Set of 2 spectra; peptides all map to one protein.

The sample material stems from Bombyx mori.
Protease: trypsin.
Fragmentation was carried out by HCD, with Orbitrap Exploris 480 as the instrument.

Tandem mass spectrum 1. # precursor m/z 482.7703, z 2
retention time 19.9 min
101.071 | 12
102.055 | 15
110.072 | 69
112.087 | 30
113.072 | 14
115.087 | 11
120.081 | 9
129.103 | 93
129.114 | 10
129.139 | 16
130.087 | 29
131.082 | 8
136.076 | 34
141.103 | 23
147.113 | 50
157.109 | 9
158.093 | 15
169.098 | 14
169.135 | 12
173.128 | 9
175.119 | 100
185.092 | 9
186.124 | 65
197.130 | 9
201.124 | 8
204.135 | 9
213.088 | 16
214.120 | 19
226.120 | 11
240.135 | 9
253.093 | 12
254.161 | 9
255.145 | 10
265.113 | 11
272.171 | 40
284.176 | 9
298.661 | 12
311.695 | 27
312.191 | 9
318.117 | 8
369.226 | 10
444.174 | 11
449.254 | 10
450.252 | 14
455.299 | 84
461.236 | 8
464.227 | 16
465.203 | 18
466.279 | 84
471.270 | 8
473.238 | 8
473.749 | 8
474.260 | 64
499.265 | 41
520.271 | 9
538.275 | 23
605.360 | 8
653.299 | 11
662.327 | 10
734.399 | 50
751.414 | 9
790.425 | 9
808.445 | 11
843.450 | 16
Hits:
* NVERPPPR (0.99)
Peak assignments:
101.071 | 12 = ?
102.055 | 15 = E immonium
110.072 | 69 = ?
112.087 | 30 = R-NH3 immonium
113.072 | 14 = ?
115.087 | 11 = ?
120.081 | 9 = ?
129.103 | 93 = ?
129.114 | 10 = R immonium
129.139 | 16 = ?
130.087 | 29 = ?
131.082 | 8 = ?
136.076 | 34 = ?
141.103 | 23 = ?
147.113 | 50 = ?
157.109 | 9 = y(1)-H2O
158.093 | 15 = y(1)-NH3
169.098 | 14 = ?
169.135 | 12 = ?
173.128 | 9 = ?
175.119 | 100 = y(1)
185.092 | 9 = ?
186.124 | 65 = a(2)
197.130 | 9 = ?
201.124 | 8 = ?
204.135 | 9 = ?
213.088 | 16 = ?
214.120 | 19 = b(2)
226.120 | 11 = ?
240.135 | 9 = ?
253.093 | 12 = ?
254.161 | 9 = y(2)-H2O
255.145 | 10 = y(2)-NH3
265.113 | 11 = ?
272.171 | 40 = y(2)
284.176 | 9 = ?
298.661 | 12 = b(5)^2+
311.695 | 27 = y(5)^2+
312.191 | 9 = ?
318.117 | 8 = ?
369.226 | 10 = y(3)
444.174 | 11 = ?
449.254 | 10 = y(4)-NH3
450.252 | 14 = ?
455.299 | 84 = ?
461.236 | 8 = ?
464.227 | 16 = ?
465.203 | 18 = ?
466.279 | 84 = y(4)
471.270 | 8 = a(4)
473.238 | 8 = ?
473.749 | 8 = ?
474.260 | 64 = parent-NH3^2+
499.265 | 41 = b(4)
520.271 | 9 = ?
538.275 | 23 = ?
605.360 | 8 = y(5)-NH3
653.299 | 11 = ?
662.327 | 10 = ?
734.399 | 50 = y(6)-NH3
751.414 | 9 = y(6)
790.425 | 9 = b(7)
808.445 | 11 = ?
843.450 | 16 = ?

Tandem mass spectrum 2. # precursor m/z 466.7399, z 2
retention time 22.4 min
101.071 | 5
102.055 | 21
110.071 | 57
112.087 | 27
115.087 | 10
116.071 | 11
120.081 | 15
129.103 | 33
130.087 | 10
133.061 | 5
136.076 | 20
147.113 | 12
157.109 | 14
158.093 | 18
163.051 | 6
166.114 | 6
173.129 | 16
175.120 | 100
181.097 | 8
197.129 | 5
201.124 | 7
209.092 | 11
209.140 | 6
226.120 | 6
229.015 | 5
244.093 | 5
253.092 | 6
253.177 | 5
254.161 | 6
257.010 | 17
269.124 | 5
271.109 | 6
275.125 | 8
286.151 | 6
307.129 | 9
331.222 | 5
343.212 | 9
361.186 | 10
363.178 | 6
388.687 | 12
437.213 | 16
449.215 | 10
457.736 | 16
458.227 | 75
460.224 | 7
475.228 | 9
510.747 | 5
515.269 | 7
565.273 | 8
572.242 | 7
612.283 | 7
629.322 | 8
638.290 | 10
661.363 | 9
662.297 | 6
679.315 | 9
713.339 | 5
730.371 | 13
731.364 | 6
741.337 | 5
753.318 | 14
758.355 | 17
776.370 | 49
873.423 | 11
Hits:
* RPNFNER (0.99)
Peak assignments:
101.071 | 5 = ?
102.055 | 21 = E immonium
110.071 | 57 = ?
112.087 | 27 = R-NH3 immonium
115.087 | 10 = ?
116.071 | 11 = ?
120.081 | 15 = F immonium
129.103 | 33 = ?
130.087 | 10 = ?
133.061 | 5 = ?
136.076 | 20 = ?
147.113 | 12 = ?
157.109 | 14 = y(1)-H2O
158.093 | 18 = y(1)-NH3
163.051 | 6 = ?
166.114 | 6 = ?
173.129 | 16 = ?
175.120 | 100 = y(1)
181.097 | 8 = ?
197.129 | 5 = ?
201.124 | 7 = ?
209.092 | 11 = ?
209.140 | 6 = ?
226.120 | 6 = ?
229.015 | 5 = ?
244.093 | 5 = int. NE
253.092 | 6 = ?
253.177 | 5 = ?
254.161 | 6 = b(2)
257.010 | 17 = ?
269.124 | 5 = ?
271.109 | 6 = ?
275.125 | 8 = ?
286.151 | 6 = y(2)-H2O
307.129 | 9 = ?
331.222 | 5 = ?
343.212 | 9 = ?
361.186 | 10 = ?
363.178 | 6 = ?
388.687 | 12 = y(6)^2+
437.213 | 16 = ?
449.215 | 10 = ?
457.736 | 16 = parent-H2O^2+
458.227 | 75 = parent-NH3^2+
460.224 | 7 = ?
475.228 | 9 = ?
510.747 | 5 = ?
515.269 | 7 = b(4)
565.273 | 8 = y(4)
572.242 | 7 = ?
612.283 | 7 = b(5)-NH3
629.322 | 8 = b(5)
638.290 | 10 = ?
661.363 | 9 = ?
662.297 | 6 = y(5)-NH3
679.315 | 9 = y(5)
713.339 | 5 = ?
730.371 | 13 = ?
731.364 | 6 = ?
741.337 | 5 = b(6)-NH3
753.318 | 14 = ?
758.355 | 17 = b(6)
776.370 | 49 = y(6)
873.423 | 11 = ?

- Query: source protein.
  Vasa intronic protein (101741313, H9JB09).

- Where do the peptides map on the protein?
  NVERPPPR (96-103), RPNFNER (132-138).

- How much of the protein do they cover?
  Coverage = 15/389 residues = 4%.